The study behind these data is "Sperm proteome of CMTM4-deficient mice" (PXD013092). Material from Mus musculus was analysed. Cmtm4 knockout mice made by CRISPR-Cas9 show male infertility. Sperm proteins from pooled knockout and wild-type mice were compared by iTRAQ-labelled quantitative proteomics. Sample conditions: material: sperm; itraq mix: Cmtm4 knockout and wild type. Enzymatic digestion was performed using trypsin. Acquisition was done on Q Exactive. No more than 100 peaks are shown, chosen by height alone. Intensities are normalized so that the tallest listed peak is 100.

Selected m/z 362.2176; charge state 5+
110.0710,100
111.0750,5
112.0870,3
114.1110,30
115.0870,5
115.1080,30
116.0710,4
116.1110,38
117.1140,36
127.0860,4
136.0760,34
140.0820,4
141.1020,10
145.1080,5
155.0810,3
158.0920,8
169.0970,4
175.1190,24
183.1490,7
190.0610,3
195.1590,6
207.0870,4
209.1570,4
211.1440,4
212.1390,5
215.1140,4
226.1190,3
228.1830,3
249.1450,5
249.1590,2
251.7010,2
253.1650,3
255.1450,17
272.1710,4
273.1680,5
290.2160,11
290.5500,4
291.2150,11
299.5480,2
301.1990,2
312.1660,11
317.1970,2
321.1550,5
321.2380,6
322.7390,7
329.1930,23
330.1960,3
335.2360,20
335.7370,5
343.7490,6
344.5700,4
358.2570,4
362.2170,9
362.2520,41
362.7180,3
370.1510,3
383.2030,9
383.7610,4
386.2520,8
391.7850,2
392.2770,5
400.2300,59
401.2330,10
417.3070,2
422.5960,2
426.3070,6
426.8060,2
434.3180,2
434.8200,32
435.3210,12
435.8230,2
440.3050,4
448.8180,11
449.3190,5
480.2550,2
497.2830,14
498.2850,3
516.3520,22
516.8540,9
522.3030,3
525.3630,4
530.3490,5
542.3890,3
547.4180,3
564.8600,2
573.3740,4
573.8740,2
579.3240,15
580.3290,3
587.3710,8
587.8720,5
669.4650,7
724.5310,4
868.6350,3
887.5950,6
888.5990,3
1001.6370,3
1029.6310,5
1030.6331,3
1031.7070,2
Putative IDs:
1. (+144.10)-K(+144.10)LRPLYNHPAGPR	very high, 99%
PTMs: an iTRAQ 4-plex tag on the N-terminus and an iTRAQ 4-plex tag on K1
Chemical formula: C77[13C]6H135N25[15N]2O18
Calculated monoisotopic mass: 1806.0620 Da
Mass error: -5.8 ppm
Share of listed intensity explained: 66%
Backbone bonds with an ion: 11 of 12
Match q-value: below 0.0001
Source protein: Mitochondrial pyruvate carrier 2 (Mpc2, Q9D023)
Position in protein: 27-39
Organism: Mus musculus
Precursor neutral mass: 1806.052 Da
Order not fixed by the main ion series: L2-R3
Annotation:
* 110.0710 = immonium H
* 111.0750 = immonium H isotope
* 112.0870 = immonium R-NH3
* 114.1110 = reporter
* 115.1080 = reporter
* 116.1110 = reporter
* 117.1140 = reporter
* 127.0860 = internal GP-CO
* 136.0760 = immonium Y
* 141.1020 = internal PA-CO
* 145.1080 = intact tag
* 155.0810 = internal GP
* 158.0920 = y1-NH3
* 169.0970 = internal PA
* 175.1190 = y1
* 183.1490 = internal PL-CO
* 209.1570 = b1++
* 211.1440 = internal PL
* 226.1190 = internal PAG
* 249.1450 = y5++
* 255.1450 = y2-NH3
* 272.1710 = y2
* 299.5480 = b5+++
* 312.1660 = y3-NH3
* 329.1930 = y3
* 330.1960 = y3 isotope
* 335.2360 = b3-NH3++
* 335.7370 = b3-NH3++ isotope
* 343.7490 = b3++
* 362.2170 = p^5
* 383.2030 = y4-NH3
* 383.7610 = b4-NH3++
* 392.2770 = b4++
* 400.2300 = y4
* 401.2330 = y4 isotope
* 417.3070 = b1
* 440.3050 = b5-NH3++
* 448.8180 = b5++
* 449.3190 = b5++ isotope
* 480.2550 = y5-NH3
* 497.2830 = y5
* 498.2850 = y5 isotope
* 530.3490 = b6++
* 587.3710 = b7++
* 587.8720 = b7++ isotope
* 669.4650 = b3-NH3